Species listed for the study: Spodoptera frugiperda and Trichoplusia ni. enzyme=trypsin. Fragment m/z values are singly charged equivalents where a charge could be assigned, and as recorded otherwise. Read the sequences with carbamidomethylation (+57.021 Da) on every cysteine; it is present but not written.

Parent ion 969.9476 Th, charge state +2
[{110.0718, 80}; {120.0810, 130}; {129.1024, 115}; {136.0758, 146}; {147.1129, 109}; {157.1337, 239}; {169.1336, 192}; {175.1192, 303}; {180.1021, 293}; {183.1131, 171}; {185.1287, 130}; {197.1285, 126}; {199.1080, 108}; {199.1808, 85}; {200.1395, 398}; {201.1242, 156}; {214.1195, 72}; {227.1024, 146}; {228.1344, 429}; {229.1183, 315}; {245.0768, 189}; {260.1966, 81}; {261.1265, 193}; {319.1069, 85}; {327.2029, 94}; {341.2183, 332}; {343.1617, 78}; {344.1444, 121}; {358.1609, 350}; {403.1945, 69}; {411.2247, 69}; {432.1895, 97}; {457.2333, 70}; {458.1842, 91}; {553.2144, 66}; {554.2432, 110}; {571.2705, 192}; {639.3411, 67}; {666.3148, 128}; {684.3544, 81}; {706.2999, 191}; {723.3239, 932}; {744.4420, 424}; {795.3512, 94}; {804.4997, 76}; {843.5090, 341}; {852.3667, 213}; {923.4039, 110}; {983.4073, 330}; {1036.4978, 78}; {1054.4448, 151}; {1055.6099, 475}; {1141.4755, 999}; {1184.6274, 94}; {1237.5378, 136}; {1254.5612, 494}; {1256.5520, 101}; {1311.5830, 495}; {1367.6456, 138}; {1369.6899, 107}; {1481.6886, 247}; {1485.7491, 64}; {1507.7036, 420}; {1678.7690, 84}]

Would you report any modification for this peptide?
Yes. Reportable: oxidation on M2 and dioxidation on W8.

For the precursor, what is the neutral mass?
M = (m/z − 1.00728) × 2 = 1937.881 Da.

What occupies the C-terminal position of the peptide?
Arginine, R.

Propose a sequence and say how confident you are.
LM(ox)GNPVGW(diox)LQELCMSR [good, 90%]

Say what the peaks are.
y10: 1311.5830
y9: 1254.5612
y12: 1507.7036
y1: 175.1192
b2: 261.1265
y9-17: 1237.5378
y5: 666.3148
b2-64: 197.1285
y7: 923.4039
b11-17: 1256.5520
b4: 432.1895
y6: 795.3512
int(M(ox)GN): 319.1069
y14: 1678.7690
y8: 1036.4978
y4: 553.2144